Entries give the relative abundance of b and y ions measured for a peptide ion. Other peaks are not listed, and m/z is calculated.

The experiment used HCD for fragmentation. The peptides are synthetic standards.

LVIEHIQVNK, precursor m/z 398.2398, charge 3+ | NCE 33
147.113(380) (y1)
213.160(420) (b2)
261.156(609) (y2)
326.244(10) (b3)
360.224(300) (y3)
369.716(999) (y6++)
434.238(260) (y7++)
488.283(519) (y4)
490.780(300) (y8++)
540.314(80) (y9++)
592.345(220) (b5)
601.367(669) (y5)
738.426(569) (y6)
867.468(360) (y7)
980.552(30) (y8)

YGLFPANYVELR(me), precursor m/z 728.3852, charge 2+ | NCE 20
189.135(10) (y1)
221.092(30) (b2)
302.219(30) (y2)
334.176(310) (b3)
431.261(20) (y3)
481.245(300) (b4)
488.267(170) (y8++)
530.330(20) (y4)
561.801(260) (y9++)
578.297(20) (b5)
618.343(40) (y10++)
646.854(10) (y11++)
649.334(20) (b6)
693.393(30) (y5)
763.377(10) (b7)
807.436(20) (y6)
878.473(40) (y7)
926.441(10) (b8)
975.526(999) (y8)
1122.594(100) (y9)
1154.552(10) (b10)

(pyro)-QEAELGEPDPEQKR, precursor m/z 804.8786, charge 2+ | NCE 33
175.119(130) (y1)
241.082(50) (b2)
303.214(30) (y2)
312.119(280) (b3)
431.272(60) (y3)
435.227(120) (y7++)
441.162(400) (b4)
528.259(50) (y9++)
554.246(80) (b5)
584.801(40) (y10++)
611.267(90) (b6)
649.323(30) (y11++)
657.368(999) (y5)
772.395(30) (y6)
869.448(579) (y7)
998.490(50) (y8)
1055.512(260) (y9)
1168.596(80) (y10)

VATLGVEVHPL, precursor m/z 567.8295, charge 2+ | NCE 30
132.102(40) (y1)
171.113(430) (b2)
229.155(400) (y2)
272.160(490) (b3)
347.200(10) (y6++)
366.214(240) (y3)
385.245(20) (b4)
432.253(70) (y8++)
442.266(40) (b5)
465.282(80) (y4)
482.777(30) (y9++)
502.282(10) (b10++)
594.325(210) (y5)
670.377(20) (b7)
693.393(150) (y6)
750.414(999) (y7)
863.499(230) (y8)
906.504(10) (b9)
964.546(220) (y9)
1035.583(70) (y10)

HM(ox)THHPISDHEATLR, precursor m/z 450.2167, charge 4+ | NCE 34
175.119(400) (y1)
262.108(25) (b4++)
285.102(175) (b2)
288.203(100) (y2)
330.637(225) (b5++)
363.698(275) (y6++)
380.200(250) (y10+++)
386.149(100) (b3)
389.251(325) (y3)
403.845(75) (b10+++)
421.212(75) (y7++)
425.886(150) (y11+++)
435.706(50) (b7++)
446.860(50) (b11+++)
460.288(999) (y4)
464.728(450) (y8++)
471.573(75) (y12+++)
505.255(100) (y13+++)
521.270(350) (y9++)
523.208(524) (b4)
536.735(350) (b9++)
554.267(25) (y14+++)
569.796(774) (y10++)
589.330(624) (y5)
605.265(50) (b10++)
638.326(50) (y11++)
660.267(125) (b5)
726.389(200) (y6)
841.416(75) (y7)
928.448(375) (y8)
1041.532(75) (y9)

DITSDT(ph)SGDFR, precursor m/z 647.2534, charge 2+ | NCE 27
175.119(180) (y1)
229.118(649) (b2)
322.187(410) (y2)
330.166(310) (b3)
494.236(190) (y4)
533.198(729) (y9++)
581.268(310) (y5)
877.309(270) (y7)
964.341(639) (y8)
1065.388(999) (y9)

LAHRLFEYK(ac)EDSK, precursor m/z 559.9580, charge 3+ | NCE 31
147.113(110) (y1)
185.128(110) (b2)
234.145(629) (y2)
239.648(40) (b4++)
296.190(50) (b5++)
322.187(40) (b3)
324.664(10) (y5++)
349.172(80) (y3)
369.724(70) (b6++)
406.195(40) (y6++)
434.245(120) (b7++)
478.214(120) (y4)
478.288(70) (b4)
515.777(30) (b8++)
591.373(50) (b5)
600.830(120) (b9++)
648.320(180) (y5)
665.351(70) (b10++)
678.843(200) (y10++)
722.865(160) (b11++)
747.373(999) (y11++)
782.891(889) (y12++)
811.383(210) (y6)
867.484(180) (b7)
940.426(90) (y7)
1030.547(90) (b8)

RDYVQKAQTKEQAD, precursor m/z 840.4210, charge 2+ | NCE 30
272.135(129) (b2)
534.267(193) (b4)
590.278(183) (y5)
609.833(354) (b10++)
662.326(226) (b5)
674.354(333) (b11++)
691.326(150) (y6)
738.384(687) (b12++)
773.902(999) (b13++)
790.421(269) (b6)
819.384(118) (y7)
861.458(279) (b7)
989.516(215) (b8)
1090.564(140) (b9)
1218.659(129) (b10)
1347.702(172) (b11)

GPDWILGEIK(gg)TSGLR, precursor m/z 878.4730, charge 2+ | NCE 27
155.081(20) (b2)
175.119(50) (y1)
270.108(130) (b3)
288.203(10) (y2)
345.224(40) (y3)
432.257(90) (y4)
456.188(260) (b4)
533.304(140) (y5)
569.272(320) (b5)
594.341(30) (y10++)
682.356(240) (b6)
739.377(40) (b7)
743.922(70) (y12++)
775.442(210) (y6)
801.436(20) (y13++)
849.962(20) (y14++)
868.420(80) (b8)
888.526(200) (y7)
981.504(50) (b9)
1017.569(170) (y8)
1074.590(999) (y9)
1187.674(879) (y10)
1223.642(50) (b10)
1300.758(240) (y11)
1324.690(20) (b11)
1486.838(20) (y12)
1601.865(20) (y13)

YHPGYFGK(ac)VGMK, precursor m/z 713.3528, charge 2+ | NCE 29
147.113(30) (y1)
301.130(829) (b2)
335.175(30) (y3)
434.243(30) (y4)
563.292(140) (y10++)
604.349(10) (y5)
631.821(40) (y11++)
661.370(50) (y6)
808.439(50) (y7)
971.502(30) (y8)
992.462(10) (b8)
1028.523(70) (y9)
1125.576(999) (y10)

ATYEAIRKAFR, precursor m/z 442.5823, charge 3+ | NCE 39
173.092(400) (b2)
175.119(999) (y1)
322.187(120) (y2)
339.214(80) (y5++)
393.224(220) (y3)
395.756(120) (y6++)
431.275(679) (y7++)
495.796(719) (y8++)
521.319(340) (y4)
577.327(799) (y9++)
627.851(220) (y10++)

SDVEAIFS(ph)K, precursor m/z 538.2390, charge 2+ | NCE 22
147.113(210) (y1)
203.066(789) (b2)
302.135(729) (b3)
314.111(150) (y2)
431.177(410) (b4)
437.210(200) (y7++)
461.180(370) (y3)
502.214(340) (b5)
574.264(330) (y4)
615.298(140) (b6)
645.301(999) (y5)
774.343(789) (y6)
873.412(759) (y7)